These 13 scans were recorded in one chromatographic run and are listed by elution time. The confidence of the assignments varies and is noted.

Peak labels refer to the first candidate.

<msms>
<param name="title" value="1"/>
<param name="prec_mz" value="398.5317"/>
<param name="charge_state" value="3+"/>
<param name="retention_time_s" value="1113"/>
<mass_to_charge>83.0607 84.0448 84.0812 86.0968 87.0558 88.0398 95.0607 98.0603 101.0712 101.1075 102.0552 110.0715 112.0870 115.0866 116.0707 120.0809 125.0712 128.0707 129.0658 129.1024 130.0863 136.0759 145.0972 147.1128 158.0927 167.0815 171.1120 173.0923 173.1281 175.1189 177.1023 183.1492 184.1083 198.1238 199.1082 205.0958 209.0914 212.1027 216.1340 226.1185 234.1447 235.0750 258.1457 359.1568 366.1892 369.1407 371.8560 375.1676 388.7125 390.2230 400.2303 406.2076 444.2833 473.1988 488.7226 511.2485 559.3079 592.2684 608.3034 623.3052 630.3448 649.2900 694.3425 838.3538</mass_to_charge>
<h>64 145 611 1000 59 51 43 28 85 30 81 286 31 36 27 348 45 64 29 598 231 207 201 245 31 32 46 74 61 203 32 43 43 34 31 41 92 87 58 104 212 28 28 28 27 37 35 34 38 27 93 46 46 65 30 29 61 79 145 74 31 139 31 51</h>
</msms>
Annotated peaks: y1 at 147.1128, y2 at 234.1447, y3 2+ at 199.1082, y4 at 511.2485, y5 at 608.3034, y7 at 838.3538, y1-H2O at 129.1024, y1-NH3 at 130.0863, y2-H2O at 216.1340, int KDD at 359.1568, int PNY at 375.1676, int NKDD at 473.1988, immonium K-NH3 at 84.0812, immonium L/I at 86.0968, immonium N at 87.0558, immonium D at 88.0398, immonium K at 101.1075, immonium Y at 136.0759
Plausible peptides:
- INKDDPNYSK, probability 99%
Chemical formula: C51H80N14O19 | Backbone bonds with an ion: 6 of 9 | From protein: PAB1-binding protein 1 (PBP1, P53297) | Position in protein: 241-250 | Observed mass: 1192.573 Da

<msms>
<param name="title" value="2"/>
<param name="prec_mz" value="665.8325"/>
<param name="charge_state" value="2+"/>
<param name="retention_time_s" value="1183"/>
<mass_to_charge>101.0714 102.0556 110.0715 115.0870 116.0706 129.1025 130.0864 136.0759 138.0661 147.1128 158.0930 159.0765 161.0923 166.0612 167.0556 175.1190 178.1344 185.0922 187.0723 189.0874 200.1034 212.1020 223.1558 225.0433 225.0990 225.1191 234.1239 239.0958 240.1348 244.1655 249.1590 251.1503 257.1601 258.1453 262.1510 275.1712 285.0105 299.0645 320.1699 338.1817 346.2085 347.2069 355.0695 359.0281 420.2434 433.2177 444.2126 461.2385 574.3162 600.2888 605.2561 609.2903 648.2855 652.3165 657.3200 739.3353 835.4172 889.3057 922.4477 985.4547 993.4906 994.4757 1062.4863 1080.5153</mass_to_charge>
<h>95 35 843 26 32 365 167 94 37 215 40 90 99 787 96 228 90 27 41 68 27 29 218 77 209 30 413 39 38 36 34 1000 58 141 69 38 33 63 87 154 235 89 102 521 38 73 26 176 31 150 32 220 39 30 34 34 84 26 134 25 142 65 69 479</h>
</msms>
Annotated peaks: y1 at 147.1128, y2 at 275.1712, y3 at 346.2085, y4 at 461.2385, y5 at 574.3162, y8 at 835.4172, y9 at 922.4477, y10 at 993.4906, y11 at 1080.5153, y12 2+ at 609.2903, b2 at 251.1503, b3 at 338.1817, b10 at 985.4547, y1-H2O at 129.1025, y1-NH3 at 130.0864, y2-H2O at 257.1601, y2-NH3 at 258.1453, y4-NH3 at 444.2126, y12-H2O 2+ at 600.2888, b3-H2O at 320.1699, b8-H2O at 739.3353, a2 at 223.1558, parent-NH3 2+ at 657.3200, int SA at 159.0765, int DA at 187.0723, int AQ at 200.1034, int HS at 225.0990, immonium Q at 101.0714, immonium H at 110.0715
Plausible peptides:
- IHSASSSSLDAQK, probability 99%
Chemical formula: C54H91N17O22 | Backbone bonds with an ion: 10 of 12 | From protein: Vacuolar membrane-associated protein IML1 (IML1, P47170) | Position in protein: 1538-1550 | Observed mass: 1329.650 Da

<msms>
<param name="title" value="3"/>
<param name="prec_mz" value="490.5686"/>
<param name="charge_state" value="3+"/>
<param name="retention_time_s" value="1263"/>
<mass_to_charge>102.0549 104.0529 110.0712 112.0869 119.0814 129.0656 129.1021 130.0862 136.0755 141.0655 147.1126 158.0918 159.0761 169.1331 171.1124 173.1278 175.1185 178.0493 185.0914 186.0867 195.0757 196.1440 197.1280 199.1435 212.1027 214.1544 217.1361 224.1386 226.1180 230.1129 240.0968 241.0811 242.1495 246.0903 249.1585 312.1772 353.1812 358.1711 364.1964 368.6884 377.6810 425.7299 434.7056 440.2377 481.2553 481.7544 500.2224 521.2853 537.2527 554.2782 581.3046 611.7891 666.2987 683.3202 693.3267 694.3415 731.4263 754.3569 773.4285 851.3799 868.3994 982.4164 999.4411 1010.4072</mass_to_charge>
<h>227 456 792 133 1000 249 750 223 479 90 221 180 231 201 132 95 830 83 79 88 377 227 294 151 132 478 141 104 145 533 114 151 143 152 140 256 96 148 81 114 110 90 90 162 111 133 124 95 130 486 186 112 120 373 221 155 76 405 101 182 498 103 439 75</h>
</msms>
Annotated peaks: y1 at 175.1185, y2 at 312.1772, y3 at 440.2377, y4 at 554.2782, y5 at 683.3202, y6 at 754.3569, y6 2+ at 377.6810, y7 at 868.3994, y7 2+ at 434.7056, y8 at 999.4411, y8 2+ at 500.2224, b2 at 230.1129, b3 at 358.1711, y1-NH3 at 158.0918, y4-NH3 at 537.2527, y5-NH3 at 666.2987, y7-NH3 at 851.3799, y8-NH3 at 982.4164, y10-H2O 2+ at 611.7891, b2-H2O at 212.1027, int NA at 186.0867, int QI-CO at 214.1544, int QI at 242.1495, int MN at 246.0903, immonium E at 102.0549, immonium M at 104.0529, immonium H at 110.0712, immonium R-NH3 at 112.0869
Plausible peptides:
- TQQIMNAENQHR, probability 99%
Chemical formula: C58H96N22O21S | Backbone bonds with an ion: 10 of 11 | From protein: Cell division control protein 24 (CDC24, P11433) | Position in protein: 255-266 | Observed mass: 1468.684 Da

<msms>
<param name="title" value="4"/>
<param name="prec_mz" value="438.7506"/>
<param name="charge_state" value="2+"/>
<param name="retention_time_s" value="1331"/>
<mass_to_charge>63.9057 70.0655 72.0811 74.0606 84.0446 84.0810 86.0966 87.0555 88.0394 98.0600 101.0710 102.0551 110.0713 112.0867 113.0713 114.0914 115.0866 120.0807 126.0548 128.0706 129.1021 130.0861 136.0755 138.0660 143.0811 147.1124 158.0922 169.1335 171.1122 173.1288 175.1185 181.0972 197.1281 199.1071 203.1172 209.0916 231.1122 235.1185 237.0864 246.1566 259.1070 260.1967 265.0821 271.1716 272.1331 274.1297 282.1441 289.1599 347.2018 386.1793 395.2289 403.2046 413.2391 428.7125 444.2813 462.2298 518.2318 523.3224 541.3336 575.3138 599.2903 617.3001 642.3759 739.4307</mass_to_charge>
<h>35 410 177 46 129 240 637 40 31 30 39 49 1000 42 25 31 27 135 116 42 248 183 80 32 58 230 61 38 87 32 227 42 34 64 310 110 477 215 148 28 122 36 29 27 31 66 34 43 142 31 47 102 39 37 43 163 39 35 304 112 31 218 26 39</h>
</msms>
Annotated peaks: y1 at 147.1124, y2 at 260.1967, y4 at 444.2813, y5 at 541.3336, y5 2+ at 271.1716, y6 at 642.3759, y7 at 739.4307, b2 at 235.1185, b6 at 617.3001, y1-H2O at 129.1021, y1-NH3 at 130.0861, y5-H2O at 523.3224, b6-H2O at 599.2903, int PT-CO at 171.1122, int PT-H2O at 181.0972, int PT at 199.1071, int PPS at 282.1441, int PPSL at 395.2289, immonium P at 70.0655, immonium T at 74.0606, immonium K-NH3 at 84.0810, immonium L/I at 86.0966, immonium H at 110.0713
Plausible peptides:
- HPTPPSLK, probability 99%
Chemical formula: C40H65N11O11 | Backbone bonds with an ion: 6 of 7 | From protein: Arrestin-related trafficking adapter 3 (ALY2, P47029) | Position in protein: 721-728 | Observed mass: 875.487 Da

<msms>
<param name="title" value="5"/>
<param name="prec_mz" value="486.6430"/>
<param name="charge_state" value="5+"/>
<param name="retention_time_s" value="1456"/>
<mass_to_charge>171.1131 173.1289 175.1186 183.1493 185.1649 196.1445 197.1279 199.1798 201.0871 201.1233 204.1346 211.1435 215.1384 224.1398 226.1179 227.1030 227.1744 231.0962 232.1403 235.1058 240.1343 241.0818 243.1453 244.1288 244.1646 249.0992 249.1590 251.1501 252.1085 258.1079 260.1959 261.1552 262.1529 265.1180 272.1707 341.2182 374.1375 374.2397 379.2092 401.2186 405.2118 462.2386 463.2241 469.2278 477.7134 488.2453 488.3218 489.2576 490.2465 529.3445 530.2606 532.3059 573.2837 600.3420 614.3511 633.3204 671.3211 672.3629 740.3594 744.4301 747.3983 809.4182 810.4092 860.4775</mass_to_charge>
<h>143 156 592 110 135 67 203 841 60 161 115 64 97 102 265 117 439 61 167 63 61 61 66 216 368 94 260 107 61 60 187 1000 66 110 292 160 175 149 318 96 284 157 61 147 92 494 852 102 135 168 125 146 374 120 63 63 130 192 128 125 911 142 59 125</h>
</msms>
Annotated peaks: y1 at 175.1186, y2 at 232.1403, y3 at 379.2092, y5 at 573.2837, y6 at 672.3629, y7 at 809.4182, y7 2+ at 405.2118, b2-H2O at 224.1398, b4-H2O at 489.2576, b4-NH3 at 490.2465
Plausible peptides:
- QLQHLKEEEFNSHHVGHFGR, probability 90%
Chemical formula: C107H157N35O31 | Backbone bonds with an ion: 6 of 19 | From protein: Cap-associated protein CAF20 (CAF20, P12962) | Position in protein: 36-55 | Observed mass: 2428.179 Da

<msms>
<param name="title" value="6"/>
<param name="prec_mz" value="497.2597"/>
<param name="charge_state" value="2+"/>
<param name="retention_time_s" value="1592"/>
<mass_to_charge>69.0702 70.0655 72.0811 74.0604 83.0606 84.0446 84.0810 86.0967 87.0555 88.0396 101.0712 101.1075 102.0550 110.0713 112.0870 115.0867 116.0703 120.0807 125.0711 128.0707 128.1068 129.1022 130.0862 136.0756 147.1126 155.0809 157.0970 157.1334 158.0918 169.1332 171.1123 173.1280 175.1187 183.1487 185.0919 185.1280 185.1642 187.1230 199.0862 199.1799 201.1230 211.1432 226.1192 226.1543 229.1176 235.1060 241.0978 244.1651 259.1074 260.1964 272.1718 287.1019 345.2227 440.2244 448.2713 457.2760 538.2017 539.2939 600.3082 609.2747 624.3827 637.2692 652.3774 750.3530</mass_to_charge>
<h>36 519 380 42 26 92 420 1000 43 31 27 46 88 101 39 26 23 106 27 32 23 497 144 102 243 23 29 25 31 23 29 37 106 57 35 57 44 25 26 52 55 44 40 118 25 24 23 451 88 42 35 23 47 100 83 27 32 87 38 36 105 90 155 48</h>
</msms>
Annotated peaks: y1 at 147.1126, y2 at 244.1651, b4 at 538.2017, b5 at 637.2692, b6 at 750.3530, y1-H2O at 129.1022, y1-NH3 at 130.0862, y2-H2O at 226.1543, a1 at 87.0555, a5 at 609.2747, int LP-CO at 183.1487, int EV-CO at 201.1230, int LP at 211.1432, int EV at 229.1176, immonium P at 70.0655, immonium V at 72.0811, immonium E-H2O at 84.0446, immonium K-NH3 at 84.0810, immonium L/I at 86.0967, immonium K at 101.1075, immonium E at 102.0550, immonium Y at 136.0756
Plausible peptides:
- NYMEVLPK, probability 40%
Observed mass: 992.505 Da

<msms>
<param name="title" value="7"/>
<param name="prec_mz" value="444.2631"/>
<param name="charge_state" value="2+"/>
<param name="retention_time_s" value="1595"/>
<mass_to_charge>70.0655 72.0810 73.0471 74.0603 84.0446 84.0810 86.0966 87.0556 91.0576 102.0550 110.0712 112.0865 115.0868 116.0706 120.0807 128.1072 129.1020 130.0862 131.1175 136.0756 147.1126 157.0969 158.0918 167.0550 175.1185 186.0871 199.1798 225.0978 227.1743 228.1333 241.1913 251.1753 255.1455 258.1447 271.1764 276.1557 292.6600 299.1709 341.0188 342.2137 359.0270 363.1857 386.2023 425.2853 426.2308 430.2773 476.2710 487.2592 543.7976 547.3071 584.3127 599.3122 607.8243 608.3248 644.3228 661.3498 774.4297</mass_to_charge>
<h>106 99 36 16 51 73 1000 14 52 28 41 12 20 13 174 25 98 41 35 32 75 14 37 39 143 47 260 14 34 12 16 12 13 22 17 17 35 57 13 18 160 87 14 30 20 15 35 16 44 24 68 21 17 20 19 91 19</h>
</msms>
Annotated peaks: y1 at 147.1126, y2 at 276.1557, y3 at 363.1857, y4 at 476.2710, y5 at 547.3071, y6 at 661.3498, y7 at 774.4297, b2 at 227.1743, y1-H2O at 129.1020, y1-NH3 at 130.0862, y2-H2O at 258.1447, y6-NH3 at 644.3228, a2 at 199.1798, int NA-CO at 158.0918, int NA at 186.0871, int IN at 228.1333, int INA at 299.1709, int NALS at 386.2023, immonium E-H2O at 84.0446, immonium K-NH3 at 84.0810, immonium L/I at 86.0966, immonium N at 87.0556, immonium E at 102.0550
Plausible peptides:
- LINALSEK, probability 99%
Chemical formula: C39H70N10O13 | Backbone bonds with an ion: 7 of 7 | From protein: Serine/threonine-protein kinase HAL5 (HAL5, P38970) | Position in protein: 445-452 | Observed mass: 886.512 Da

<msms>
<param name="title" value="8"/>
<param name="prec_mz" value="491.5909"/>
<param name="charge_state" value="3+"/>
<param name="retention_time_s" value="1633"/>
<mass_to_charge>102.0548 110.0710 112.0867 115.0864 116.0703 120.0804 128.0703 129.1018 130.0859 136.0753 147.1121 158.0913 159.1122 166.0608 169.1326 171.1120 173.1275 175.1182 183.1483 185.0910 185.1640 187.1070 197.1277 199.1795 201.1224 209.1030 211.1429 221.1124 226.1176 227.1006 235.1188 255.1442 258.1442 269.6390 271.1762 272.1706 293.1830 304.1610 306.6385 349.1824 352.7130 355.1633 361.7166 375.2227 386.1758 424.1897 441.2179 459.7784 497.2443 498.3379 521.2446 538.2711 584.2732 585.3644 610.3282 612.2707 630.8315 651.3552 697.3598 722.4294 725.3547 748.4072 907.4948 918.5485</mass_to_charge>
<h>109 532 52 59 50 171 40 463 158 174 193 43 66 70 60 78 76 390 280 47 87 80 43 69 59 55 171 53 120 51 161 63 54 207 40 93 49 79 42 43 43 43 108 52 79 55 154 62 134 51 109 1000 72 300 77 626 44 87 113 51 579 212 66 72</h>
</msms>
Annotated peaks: y1 at 175.1182, y2 at 304.1610, y3 at 441.2179, y3 2+ at 221.1124, y4 at 538.2711, y4 2+ at 269.6390, y5 at 651.3552, y6 at 748.4072, b3 at 386.1758, b5 at 612.2707, b5 2+ at 306.6385, b6 at 725.3547, y1-NH3 at 158.0913, y3-NH3 at 424.1897, y4-NH3 at 521.2446, a5 at 584.2732, a6 at 697.3598, int IP-CO at 183.1483, int IP at 211.1429, int PE at 227.1006, int PH at 235.1188, int NRPE at 497.2443, immonium E at 102.0548, immonium H at 110.0710, immonium R-NH3 at 112.0867
Plausible peptides:
- DNRPEIPLPHER, probability 99%
Chemical formula: C63H101N21O20 | Backbone bonds with an ion: 8 of 11 | From protein: CCR4-Not complex 3'-5'-exoribonuclease subunit Ccr4 (CCR4, P31384) | Position in protein: 460-471 | Observed mass: 1471.751 Da

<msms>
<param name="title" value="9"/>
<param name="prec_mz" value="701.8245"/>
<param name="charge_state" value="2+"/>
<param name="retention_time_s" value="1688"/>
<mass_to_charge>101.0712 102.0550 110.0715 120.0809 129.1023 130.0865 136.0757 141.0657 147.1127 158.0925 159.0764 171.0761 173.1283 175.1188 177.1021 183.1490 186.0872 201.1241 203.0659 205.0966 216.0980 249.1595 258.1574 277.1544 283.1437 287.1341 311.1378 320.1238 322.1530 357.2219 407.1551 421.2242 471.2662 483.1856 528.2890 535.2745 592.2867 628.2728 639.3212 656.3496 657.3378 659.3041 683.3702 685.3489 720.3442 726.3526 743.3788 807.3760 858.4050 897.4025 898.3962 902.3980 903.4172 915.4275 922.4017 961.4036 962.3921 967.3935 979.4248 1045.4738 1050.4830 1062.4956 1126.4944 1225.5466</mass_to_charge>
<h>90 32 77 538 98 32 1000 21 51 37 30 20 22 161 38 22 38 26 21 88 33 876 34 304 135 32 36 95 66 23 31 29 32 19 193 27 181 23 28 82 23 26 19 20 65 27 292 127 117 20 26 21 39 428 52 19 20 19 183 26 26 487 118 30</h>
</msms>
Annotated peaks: y1 at 175.1188, y2 at 322.1530, y3 at 421.2242, y5 at 592.2867, y6 at 720.3442, y7 at 807.3760, y8 at 922.4017, y9 at 979.4248, y10 at 1126.4944, b2 at 277.1544, y1-NH3 at 158.0925, y2-CH4SO at 258.1574, y3-CH4SO at 357.2219, y4-CH4SO at 471.2662, y5-CH4SO at 528.2890, y6-CH4SO at 656.3496, y7-CH4SO at 743.3788, y8-CH4SO at 858.4050, y9-CH4SO at 915.4275, y9-NH3 at 962.3921, y10-CH4SO at 1062.4956, a2 at 249.1595, int FG-CO at 177.1021, int QG at 186.0872, int DS at 203.0659, int FG at 205.0966, int SQ at 216.0980, int YF-CO at 283.1437, int YF at 311.1378, int FGD at 320.1238, int FGDS at 407.1551, int YFGD at 483.1856, immonium Q at 101.0712, immonium F at 120.0809, immonium Y at 136.0757
Plausible peptides:
- LYFGDSQGNVM[+15.9949]R, probability 99%
Chemical formula: C60H91N17O20S | Backbone bonds with an ion: 9 of 11 | From protein: DUB-associated factor 1 (DUF1, Q99247) | Position in protein: 334-345 | Observed mass: 1401.634 Da

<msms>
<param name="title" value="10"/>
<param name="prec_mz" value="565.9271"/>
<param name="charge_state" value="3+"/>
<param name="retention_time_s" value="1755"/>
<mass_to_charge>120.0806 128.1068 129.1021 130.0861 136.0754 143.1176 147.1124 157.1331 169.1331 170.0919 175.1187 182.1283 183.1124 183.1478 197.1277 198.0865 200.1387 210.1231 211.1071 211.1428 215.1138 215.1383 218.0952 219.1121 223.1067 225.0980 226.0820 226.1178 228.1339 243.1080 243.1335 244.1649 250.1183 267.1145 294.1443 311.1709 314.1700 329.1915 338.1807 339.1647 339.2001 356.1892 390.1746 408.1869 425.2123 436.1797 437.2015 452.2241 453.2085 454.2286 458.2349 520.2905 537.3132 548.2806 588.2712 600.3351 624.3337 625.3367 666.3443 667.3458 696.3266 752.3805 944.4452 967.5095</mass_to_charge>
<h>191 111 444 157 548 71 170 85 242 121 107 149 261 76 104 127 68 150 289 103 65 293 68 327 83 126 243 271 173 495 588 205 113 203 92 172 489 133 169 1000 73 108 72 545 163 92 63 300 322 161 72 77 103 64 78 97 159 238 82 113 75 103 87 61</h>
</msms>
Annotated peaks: y1 at 147.1124, y4 at 458.2349, y1-H2O at 129.1021, y1-NH3 at 130.0861, y8-H2O at 944.4452, a2 at 267.1145, immonium F at 120.0806, immonium Y at 136.0754
Plausible peptides:
- YMEPVNEFEVHSSK, probability 60%
Observed mass: 1694.759 Da

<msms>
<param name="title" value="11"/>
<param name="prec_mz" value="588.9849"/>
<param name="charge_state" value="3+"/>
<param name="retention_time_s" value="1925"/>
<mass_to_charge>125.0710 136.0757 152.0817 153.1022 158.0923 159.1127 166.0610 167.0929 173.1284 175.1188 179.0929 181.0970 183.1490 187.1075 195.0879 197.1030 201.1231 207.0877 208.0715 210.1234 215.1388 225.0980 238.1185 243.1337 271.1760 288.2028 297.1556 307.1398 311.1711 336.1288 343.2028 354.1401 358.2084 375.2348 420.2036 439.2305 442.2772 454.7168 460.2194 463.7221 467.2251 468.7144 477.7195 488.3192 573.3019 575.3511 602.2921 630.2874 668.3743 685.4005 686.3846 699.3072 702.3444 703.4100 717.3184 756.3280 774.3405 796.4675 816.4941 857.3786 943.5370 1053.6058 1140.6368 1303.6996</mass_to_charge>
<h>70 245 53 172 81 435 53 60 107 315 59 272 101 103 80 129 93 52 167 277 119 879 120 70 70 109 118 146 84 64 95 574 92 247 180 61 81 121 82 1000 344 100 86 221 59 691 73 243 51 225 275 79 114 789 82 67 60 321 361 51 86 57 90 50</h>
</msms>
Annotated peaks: y1 at 175.1188, y2 at 288.2028, y4 at 442.2772, y5 2+ at 271.1760, y8 at 796.4675, y9 at 943.5370, b2 at 187.1075, y1-NH3 at 158.0923, b14-NH3 2+ at 702.3444, a2 at 159.1127
Plausible peptides:
- SVSTPVNHFPASVPGLR, probability 90%
Chemical formula: C79H125N23O23 | Backbone bonds with an ion: 7 of 16 | From protein: Putative transcription factor SEF1 (SEF1, P34228) | Position in protein: 968-984 | Observed mass: 1763.933 Da

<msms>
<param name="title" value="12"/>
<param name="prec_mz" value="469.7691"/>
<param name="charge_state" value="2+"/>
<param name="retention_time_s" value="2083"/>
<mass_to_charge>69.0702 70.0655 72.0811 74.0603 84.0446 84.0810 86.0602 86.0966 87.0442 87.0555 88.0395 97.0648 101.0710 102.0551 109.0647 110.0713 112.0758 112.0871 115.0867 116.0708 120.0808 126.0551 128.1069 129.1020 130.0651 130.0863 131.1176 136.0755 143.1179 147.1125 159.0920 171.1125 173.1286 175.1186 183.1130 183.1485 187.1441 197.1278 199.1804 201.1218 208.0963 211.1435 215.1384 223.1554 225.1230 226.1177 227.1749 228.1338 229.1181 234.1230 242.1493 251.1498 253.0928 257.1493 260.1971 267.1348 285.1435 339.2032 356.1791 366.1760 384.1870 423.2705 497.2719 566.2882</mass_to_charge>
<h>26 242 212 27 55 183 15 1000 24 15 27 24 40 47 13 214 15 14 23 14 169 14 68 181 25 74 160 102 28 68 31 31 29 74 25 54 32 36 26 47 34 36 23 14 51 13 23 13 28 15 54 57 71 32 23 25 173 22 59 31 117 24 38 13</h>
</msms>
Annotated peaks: y3 at 384.1870, y4 at 497.2719, b2 at 242.1493, y2-H2O at 229.1181, y3-H2O at 366.1760, b2-NH3 at 225.1230, immonium Q-NH3 at 84.0446, immonium L/I at 86.0966, immonium D at 88.0395, immonium Q at 101.0710, immonium H at 110.0713
Plausible peptides:
- LQSILHDL, probability 90%
Chemical formula: C42H71N11O13 | Backbone bonds with an ion: 3 of 7 | From protein: Ribosome-releasing factor 2, mitochondrial (MEF2, P39677) | Position in protein: 812-819 | Observed mass: 937.524 Da

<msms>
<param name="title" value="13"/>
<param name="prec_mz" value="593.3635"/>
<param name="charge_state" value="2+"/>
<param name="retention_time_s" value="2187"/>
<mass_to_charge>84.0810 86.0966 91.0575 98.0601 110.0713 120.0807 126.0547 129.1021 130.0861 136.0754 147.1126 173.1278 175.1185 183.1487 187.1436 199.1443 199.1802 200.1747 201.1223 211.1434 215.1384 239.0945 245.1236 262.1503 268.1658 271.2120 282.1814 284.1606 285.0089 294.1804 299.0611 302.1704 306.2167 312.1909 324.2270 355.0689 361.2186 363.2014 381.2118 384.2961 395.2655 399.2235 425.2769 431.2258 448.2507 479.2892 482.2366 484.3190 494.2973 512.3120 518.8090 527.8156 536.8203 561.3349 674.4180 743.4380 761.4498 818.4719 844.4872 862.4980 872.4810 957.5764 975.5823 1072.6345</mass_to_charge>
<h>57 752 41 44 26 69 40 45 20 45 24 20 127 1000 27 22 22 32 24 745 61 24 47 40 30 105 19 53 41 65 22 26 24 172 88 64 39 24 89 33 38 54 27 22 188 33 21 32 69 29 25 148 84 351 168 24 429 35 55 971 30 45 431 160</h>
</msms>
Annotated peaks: y1 at 175.1185, y2 at 262.1503, y3 at 361.2186, y4 at 448.2507, y5 at 561.3349, y6 at 674.4180, y7 at 761.4498, y8 at 862.4980, y9 at 975.5823, y10 at 1072.6345, y10 2+ at 536.8203, b2 at 211.1434, b3 at 324.2270, b4 at 425.2769, b5 at 512.3120, y2-NH3 at 245.1236, y4-NH3 at 431.2258, y7-H2O at 743.4380, y8-H2O at 844.4872, y9-H2O at 957.5764, y9-H2O 2+ at 479.2892, y10-H2O 2+ at 527.8156, b3-H2O at 306.2167, b5-H2O at 494.2973, a2 at 183.1487, int SI-CO at 173.1278, int LT-CO at 187.1436, int SI at 201.1223, int LT at 215.1384, int LTS-H2O at 284.1606, int PLT-H2O at 294.1804, int LTS at 302.1704, int PLT at 312.1909, int PLTS at 399.2235, immonium L/I at 86.0966
Plausible peptides:
- IPLTSIISVSR, probability 99%
Chemical formula: C53H96N14O16 | Backbone bonds with an ion: 10 of 10 | From protein: Serine/threonine-protein kinase CLA4 (CLA4, P48562) | Position in protein: 108-118 | Observed mass: 1184.712 Da

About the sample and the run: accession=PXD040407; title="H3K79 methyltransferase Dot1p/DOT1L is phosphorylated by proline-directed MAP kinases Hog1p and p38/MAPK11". Source species: Saccharomyces cerevisiae. Proteins were subjected to digestion with trypsin. The mass spectrometer used for acquisition was Q Exactive HF.